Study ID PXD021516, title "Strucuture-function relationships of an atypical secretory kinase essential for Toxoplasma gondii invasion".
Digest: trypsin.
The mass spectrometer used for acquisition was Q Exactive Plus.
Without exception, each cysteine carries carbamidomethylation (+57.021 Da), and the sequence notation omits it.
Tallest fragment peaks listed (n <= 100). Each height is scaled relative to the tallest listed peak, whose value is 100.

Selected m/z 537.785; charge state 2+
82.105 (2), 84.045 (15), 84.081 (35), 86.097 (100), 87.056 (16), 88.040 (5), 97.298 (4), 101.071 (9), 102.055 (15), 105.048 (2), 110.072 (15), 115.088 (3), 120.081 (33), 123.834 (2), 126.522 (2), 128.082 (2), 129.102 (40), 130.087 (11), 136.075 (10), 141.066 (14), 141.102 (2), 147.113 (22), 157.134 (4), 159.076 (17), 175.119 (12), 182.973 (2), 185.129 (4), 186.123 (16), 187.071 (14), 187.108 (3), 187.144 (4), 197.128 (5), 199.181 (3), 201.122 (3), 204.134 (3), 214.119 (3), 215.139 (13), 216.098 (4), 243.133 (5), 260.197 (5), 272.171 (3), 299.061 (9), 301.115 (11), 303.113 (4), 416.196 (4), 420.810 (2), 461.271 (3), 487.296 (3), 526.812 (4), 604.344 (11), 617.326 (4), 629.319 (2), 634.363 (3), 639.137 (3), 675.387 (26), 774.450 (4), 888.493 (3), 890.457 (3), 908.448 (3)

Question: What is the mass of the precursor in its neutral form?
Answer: In daltons, 1073.555, from (m/z − 1.00728) × 2.

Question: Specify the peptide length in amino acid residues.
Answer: Length: 10 residues.

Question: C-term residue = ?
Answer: K, lysine.

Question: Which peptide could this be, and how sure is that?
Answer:
  GENVACALLK | 0.99

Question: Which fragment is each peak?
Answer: L/I immonium 86.097, y_1-H2O 129.102, K-NH3 immonium 84.081, y_6 675.387, y_1 147.113, a_2 159.076, N immonium 87.056, E-H2O immonium 84.045, E immonium 102.055, b_2 187.071, b_3 301.115, y_5 604.344, y_1-NH3 130.087, y_2 260.197, int ACAL 416.196, int ACA 303.113, y_7 774.450, y_8 888.493